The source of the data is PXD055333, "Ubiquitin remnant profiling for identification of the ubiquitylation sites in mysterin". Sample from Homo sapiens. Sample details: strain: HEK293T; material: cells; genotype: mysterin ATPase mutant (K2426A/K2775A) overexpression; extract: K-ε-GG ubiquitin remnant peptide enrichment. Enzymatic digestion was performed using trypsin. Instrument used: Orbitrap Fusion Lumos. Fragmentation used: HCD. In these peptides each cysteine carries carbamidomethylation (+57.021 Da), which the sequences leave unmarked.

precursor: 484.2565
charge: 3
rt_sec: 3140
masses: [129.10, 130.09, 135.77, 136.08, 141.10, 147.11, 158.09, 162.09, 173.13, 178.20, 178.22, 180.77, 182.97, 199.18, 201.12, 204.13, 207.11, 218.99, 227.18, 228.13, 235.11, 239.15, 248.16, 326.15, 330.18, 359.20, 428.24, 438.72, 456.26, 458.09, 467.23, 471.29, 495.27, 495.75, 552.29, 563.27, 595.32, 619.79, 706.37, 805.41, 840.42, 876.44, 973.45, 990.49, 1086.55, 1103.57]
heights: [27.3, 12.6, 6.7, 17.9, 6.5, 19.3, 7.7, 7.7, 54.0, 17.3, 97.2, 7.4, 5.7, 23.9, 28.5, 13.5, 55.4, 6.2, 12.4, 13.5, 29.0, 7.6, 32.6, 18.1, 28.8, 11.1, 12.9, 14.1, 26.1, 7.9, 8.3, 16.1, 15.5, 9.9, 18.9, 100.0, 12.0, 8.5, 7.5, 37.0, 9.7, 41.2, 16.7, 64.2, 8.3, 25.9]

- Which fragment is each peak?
  563.27 y5; 990.49 y8; 207.11 a2; 173.13 internal SI-CO; 876.44 y7; 805.41 y6; 248.16 y2; 235.11 b2; 330.18 b3-H2O; 201.12 internal SI; 129.10 y1-H2O; 1103.57 y9; 199.18 internal IL-CO; 147.11 y1; 552.29 y9^2+; 973.45 y8-NH3; 438.72 y7^2+; 228.13 internal LN; 130.09 y1-NH3; 227.18 internal IL; 495.75 y8^2+; 1086.55 y9-NH3

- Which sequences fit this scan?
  {"FSILNAK(gg)GEETK": "confident, 99%"}

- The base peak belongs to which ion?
  The signal at m/z 563.27 is annotated y5: the last 5 residues (GEETK), charge 1+.

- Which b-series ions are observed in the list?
  b2.

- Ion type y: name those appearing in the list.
  y1, y2, y5, y6, y7, y8 and y9.